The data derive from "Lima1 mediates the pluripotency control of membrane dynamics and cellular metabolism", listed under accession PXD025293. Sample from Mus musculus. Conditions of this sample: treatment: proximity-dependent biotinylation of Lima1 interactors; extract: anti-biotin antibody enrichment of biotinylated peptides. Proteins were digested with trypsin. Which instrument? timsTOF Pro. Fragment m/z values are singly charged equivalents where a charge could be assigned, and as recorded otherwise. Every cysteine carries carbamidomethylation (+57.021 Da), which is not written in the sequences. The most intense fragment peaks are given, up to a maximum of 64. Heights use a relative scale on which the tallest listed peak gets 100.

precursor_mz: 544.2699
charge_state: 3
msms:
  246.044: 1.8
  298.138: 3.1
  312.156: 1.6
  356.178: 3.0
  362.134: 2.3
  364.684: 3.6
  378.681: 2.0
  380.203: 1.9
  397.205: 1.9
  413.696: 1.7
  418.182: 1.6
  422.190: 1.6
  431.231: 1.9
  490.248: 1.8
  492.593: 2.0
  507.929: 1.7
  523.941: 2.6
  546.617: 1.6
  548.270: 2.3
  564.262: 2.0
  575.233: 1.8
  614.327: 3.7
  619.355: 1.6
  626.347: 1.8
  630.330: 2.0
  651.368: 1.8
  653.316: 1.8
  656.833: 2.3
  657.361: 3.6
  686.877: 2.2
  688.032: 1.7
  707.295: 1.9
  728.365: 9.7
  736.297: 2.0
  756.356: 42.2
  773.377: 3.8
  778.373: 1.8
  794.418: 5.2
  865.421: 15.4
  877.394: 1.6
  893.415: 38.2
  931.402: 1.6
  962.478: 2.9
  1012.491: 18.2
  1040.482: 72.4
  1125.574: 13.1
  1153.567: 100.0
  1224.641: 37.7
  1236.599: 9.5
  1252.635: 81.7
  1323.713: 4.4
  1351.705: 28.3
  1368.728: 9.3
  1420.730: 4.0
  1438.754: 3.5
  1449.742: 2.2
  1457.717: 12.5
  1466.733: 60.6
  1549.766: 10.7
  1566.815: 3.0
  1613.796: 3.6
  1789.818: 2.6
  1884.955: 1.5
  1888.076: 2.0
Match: FREWHHFLVVNM[Oxidation] (prob. 98%)
Modifications: oxidation on M12
Elemental formula: C77H107N21O17S
Error: +0.3 ppm
Matched intensity: 69%
Bonds covered: 6 of 11
Specificity: one end was not made by the enzyme
Residues whose order the peaks leave open: F1-H5, N11-M12
Ion assignments:
362.134  y3-NH3+
378.681  b5++
422.190  int HHF
728.365  a5+
756.356  b5+
865.421  a6+
893.415  b6+
1012.491  a7+
1040.482  b7+
1125.574  a8+
1153.567  b8+
1224.641  a9+
1252.635  b9+
1323.713  a10+
1351.705  b10+